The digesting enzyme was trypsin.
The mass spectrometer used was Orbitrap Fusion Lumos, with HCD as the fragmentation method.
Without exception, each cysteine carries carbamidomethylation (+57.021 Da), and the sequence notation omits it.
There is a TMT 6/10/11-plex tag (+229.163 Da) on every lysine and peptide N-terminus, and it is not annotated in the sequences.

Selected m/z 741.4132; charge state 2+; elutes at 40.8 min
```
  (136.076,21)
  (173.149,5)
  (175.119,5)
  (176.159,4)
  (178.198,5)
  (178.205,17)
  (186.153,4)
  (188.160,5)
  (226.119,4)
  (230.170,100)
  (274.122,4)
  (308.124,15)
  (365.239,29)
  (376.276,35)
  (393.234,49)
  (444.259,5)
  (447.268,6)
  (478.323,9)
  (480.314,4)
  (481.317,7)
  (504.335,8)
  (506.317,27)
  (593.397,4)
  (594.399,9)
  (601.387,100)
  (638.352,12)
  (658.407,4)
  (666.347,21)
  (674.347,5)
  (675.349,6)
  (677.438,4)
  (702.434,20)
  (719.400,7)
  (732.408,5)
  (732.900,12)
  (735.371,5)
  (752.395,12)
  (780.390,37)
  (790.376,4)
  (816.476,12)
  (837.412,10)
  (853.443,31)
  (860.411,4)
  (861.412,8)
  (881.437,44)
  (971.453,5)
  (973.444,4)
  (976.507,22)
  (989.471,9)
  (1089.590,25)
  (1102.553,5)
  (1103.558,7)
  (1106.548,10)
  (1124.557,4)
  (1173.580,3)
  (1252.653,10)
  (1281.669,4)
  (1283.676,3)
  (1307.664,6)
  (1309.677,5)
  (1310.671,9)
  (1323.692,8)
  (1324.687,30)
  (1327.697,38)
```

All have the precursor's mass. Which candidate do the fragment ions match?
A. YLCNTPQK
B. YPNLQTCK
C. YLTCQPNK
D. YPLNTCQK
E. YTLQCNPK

YLCNTPQK, choice A. Totals of matched b and y ions: 13 for A, 4 for B, 6 for C, 5 for D and 4 for E.

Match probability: 99%
Annotated peaks: {"imm Y": 136.076, "internal-PQ": 226.119, "whole tag": 230.170, "internal-LC": 274.122, "a1": 365.239, "y1": 376.276, "b1": 393.234, "a2": 478.323, "y2": 504.335, "b2": 506.317, "y3": 601.387, "a3": 638.352, "b3": 666.347, "y4": 702.434, "precursor-H2O++": 732.408, "precursor-NH3++": 732.900, "a4": 752.395, "b4": 780.390, "y5": 816.476, "a5": 853.443, "b5": 881.437, "y6": 976.507, "y7": 1089.590, "b7": 1106.548}